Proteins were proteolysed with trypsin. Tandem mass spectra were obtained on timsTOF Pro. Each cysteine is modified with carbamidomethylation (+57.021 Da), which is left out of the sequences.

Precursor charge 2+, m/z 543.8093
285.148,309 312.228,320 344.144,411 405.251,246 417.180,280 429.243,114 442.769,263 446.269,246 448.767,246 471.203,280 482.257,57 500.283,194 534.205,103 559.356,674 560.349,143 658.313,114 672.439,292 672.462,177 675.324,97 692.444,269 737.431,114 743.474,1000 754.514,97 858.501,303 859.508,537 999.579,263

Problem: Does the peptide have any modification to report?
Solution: No, there is none to report.

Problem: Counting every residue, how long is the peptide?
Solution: Peptide length = 10 residues.

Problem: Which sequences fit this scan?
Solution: DLDAILSAIR, probability 0.99

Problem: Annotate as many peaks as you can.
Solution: 446.269 [y4] | 559.356 [y5 +L] | 672.439 [y6 +I] | 743.474 [y7 +A] | 858.501 [y8 +D] | 344.144 [b3 +DLD] | 429.243 [y4-NH3]

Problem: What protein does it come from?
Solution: Phospholipase D4 (pld4, A0A6P6NFR3, Carassius auratus), residues 313 to 322; number of other genes with the same peptide: 6.

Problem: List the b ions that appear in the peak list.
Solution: b3.

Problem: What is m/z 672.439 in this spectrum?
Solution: The ion at m/z 672.439 is y6, corresponding to the last 6 residues (ILSAIR), charge 1+.

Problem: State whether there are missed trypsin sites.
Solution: Zero missed sites.